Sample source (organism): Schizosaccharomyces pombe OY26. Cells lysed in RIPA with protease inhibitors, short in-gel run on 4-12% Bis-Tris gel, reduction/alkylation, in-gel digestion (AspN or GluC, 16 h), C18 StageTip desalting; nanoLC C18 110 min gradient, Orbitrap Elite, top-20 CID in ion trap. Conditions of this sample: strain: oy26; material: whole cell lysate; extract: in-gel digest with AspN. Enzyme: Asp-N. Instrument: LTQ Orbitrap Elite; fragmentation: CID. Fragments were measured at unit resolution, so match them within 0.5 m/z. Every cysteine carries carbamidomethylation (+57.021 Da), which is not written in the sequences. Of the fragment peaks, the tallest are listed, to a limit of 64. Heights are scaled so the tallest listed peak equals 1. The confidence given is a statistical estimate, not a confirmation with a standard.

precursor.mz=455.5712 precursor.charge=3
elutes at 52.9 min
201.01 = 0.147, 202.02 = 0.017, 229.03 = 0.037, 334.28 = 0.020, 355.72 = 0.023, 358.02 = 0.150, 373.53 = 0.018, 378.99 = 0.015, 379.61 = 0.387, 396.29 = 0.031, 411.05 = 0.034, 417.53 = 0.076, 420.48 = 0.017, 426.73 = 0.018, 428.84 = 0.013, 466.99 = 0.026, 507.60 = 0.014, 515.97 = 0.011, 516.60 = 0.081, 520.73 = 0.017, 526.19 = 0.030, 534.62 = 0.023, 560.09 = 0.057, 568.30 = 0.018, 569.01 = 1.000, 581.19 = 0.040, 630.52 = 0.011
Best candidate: DIPTKSMHLHVS
Posterior probability: 0.90
Modifications: none
Formula: C59H97N17O18S
Theoretical neutral mass: 1363.6918 Da
Mass error: -0.0 ppm
Explained intensity: 71%
Bonds covered: 2 of 11
Species: Schizosaccharomyces pombe
Order taken from the database: P3-S12
Matched peaks:
| m/z | ion |
|---|---|
| 569.01 | y10++ |
| 379.61 | y10+++ |
| 201.01 | a2+ |
| 417.53 | y11+++ |
| 229.03 | b2+ |